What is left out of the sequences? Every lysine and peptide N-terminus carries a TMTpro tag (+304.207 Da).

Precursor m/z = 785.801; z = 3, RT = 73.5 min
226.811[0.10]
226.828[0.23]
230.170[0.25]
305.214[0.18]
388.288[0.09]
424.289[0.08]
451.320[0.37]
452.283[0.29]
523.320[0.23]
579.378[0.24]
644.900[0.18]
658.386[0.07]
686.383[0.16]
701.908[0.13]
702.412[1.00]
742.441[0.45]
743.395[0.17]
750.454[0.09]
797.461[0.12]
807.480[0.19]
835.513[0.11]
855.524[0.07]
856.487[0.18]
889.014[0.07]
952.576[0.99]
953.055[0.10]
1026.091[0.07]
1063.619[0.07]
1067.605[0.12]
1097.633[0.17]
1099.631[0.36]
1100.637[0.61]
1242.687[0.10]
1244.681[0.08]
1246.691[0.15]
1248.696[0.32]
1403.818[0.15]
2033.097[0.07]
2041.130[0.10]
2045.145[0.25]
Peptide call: FAYGIKDPIYQK
Conf.: firm
Mods: only the fixed ones
Formula: C94[13C]21H178N18[15N]6O27
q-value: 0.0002
Peak identities:
226.811[0.10] [none]
226.828[0.23] [none]
230.170[0.25] [none]
305.214[0.18] [tag ion]
388.288[0.09] [none]
424.289[0.08] [a1]
451.320[0.37] [y1]
452.283[0.29] [b1]
523.320[0.23] [b2]
579.378[0.24] [y2]
644.900[0.18] [b6^2]
658.386[0.07] [a3]
686.383[0.16] [b3]
701.908[0.13] [none]
702.412[1.00] [b7^2]
742.441[0.45] [y3]
743.395[0.17] [none]
750.454[0.09] [y7^2]
797.461[0.12] [none]
807.480[0.19] [b9^2]
835.513[0.11] [y9^2]
855.524[0.07] [y4]
856.487[0.18] [b5]
889.014[0.07] [b10^2]
952.576[0.99] [y5]
953.055[0.10] [none]
1026.091[0.07] [none]
1063.619[0.07] [none]
1067.605[0.12] [y6]
1097.633[0.17] [none]
1099.631[0.36] [none]
1100.637[0.61] [none]
1242.687[0.10] [none]
1244.681[0.08] [none]
1246.691[0.15] [none]
1248.696[0.32] [none]
1403.818[0.15] [b7]
2033.097[0.07] [none]
2041.130[0.10] [none]
2045.145[0.25] [none]

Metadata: Protease used: trypsin. What were the spectra measured on? Orbitrap Fusion Lumos.